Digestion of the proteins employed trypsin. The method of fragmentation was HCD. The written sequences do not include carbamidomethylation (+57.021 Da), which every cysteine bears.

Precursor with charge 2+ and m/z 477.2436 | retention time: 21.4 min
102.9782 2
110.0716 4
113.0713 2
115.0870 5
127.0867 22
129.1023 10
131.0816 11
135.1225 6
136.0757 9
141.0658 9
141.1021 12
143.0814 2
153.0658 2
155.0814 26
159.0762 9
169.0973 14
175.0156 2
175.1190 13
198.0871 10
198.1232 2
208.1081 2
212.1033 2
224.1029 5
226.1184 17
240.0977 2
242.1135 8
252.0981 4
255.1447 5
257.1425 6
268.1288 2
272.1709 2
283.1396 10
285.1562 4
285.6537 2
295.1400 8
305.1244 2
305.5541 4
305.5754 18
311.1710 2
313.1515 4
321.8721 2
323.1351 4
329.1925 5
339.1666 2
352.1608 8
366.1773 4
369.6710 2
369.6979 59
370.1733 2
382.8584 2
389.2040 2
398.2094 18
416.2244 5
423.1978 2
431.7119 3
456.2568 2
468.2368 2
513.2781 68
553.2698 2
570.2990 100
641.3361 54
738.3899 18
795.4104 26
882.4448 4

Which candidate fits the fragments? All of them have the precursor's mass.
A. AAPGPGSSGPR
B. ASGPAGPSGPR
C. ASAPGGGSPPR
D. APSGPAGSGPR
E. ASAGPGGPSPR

Candidate B: ASGPAGPSGPR.

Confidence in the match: very strong, 99%
Identified fragments:
y1 +R	175.12
y2 +P	272.17
y3 +G	329.19
y4 +S	416.22
y5 +P	513.28
y5++	257.14
y6 +G	570.30
y6++	285.65
y7 +A	641.34
y8 +P	738.39
y8++	369.70
y9 +G	795.41
y9++	398.21
y10 +S	882.44
b2 +AS	159.08
b4 +GP	313.15
y2-NH3	255.14
y6-NH3	553.27
y9-H2O++	389.20
b2-H2O	141.07
b3-H2O	198.09
b4-H2O	295.14
b5-H2O	366.18
b6-H2O	423.20
a2	131.08
a4	285.16
p-H2O++	468.24
internal-GP-CO	127.09
internal-PA-CO	141.10
internal-GP	155.08
internal-PA	169.10
internal-SGP-H2O	224.10
internal-GPA	226.12
internal-SGP	242.11
internal-GPAG	283.14
internal-PSGP	339.17